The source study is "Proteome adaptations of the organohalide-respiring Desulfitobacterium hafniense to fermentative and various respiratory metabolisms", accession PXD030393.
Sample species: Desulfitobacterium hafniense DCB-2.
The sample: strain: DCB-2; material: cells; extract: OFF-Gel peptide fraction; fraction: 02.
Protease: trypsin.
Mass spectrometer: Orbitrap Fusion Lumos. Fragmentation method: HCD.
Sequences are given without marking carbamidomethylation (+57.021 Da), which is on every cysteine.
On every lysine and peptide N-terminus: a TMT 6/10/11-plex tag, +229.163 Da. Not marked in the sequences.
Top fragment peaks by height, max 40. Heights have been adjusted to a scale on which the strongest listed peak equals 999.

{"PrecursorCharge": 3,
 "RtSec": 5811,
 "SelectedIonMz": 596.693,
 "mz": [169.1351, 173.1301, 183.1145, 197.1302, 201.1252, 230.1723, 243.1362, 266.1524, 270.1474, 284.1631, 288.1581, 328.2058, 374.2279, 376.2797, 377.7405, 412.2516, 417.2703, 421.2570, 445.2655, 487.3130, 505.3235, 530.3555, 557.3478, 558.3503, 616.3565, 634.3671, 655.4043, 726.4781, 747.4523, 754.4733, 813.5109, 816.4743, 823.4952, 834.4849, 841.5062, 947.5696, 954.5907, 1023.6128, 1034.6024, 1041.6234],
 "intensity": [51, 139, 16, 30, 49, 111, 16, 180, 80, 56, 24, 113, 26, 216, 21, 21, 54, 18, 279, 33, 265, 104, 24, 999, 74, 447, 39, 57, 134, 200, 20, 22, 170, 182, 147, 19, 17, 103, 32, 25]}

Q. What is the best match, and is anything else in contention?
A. SGALPVSLSIEEK [99%]

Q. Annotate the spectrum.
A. 558.35 is b4, 634.37 is y3, 445.27 is b3, 505.32 is y2, 376.28 is y1, 754.47 is b6, 834.48 is y5, 266.15 is int PVS-H2O, 823.50 is b7-H2O, 841.51 is b7, 173.13 is int SL-CO, 747.45 is y4, 230.17 is cleaved tag, 530.36 is a4, 1023.61 is b9-H2O, 270.15 is int SLS-H2O, 616.36 is y3-H2O, 726.48 is a6, 284.16 is int PVS, 417.27 is a3, 169.14 is int PV-CO, 201.13 is int SL, 655.40 is b5, 487.31 is y2-H2O, 1034.60 is y7, 197.13 is int PV, 374.23 is b2, 1041.62 is b9, 288.16 is int SLS, 816.47 is y5-H2O, 813.51 is a7, 947.57 is y6, 954.59 is b8, 183.11 is int SL-H2O, 243.14 is int IE

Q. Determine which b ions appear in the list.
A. b2, b3, b4, b5, b6, b7, b8 and b9.

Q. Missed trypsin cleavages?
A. Zero.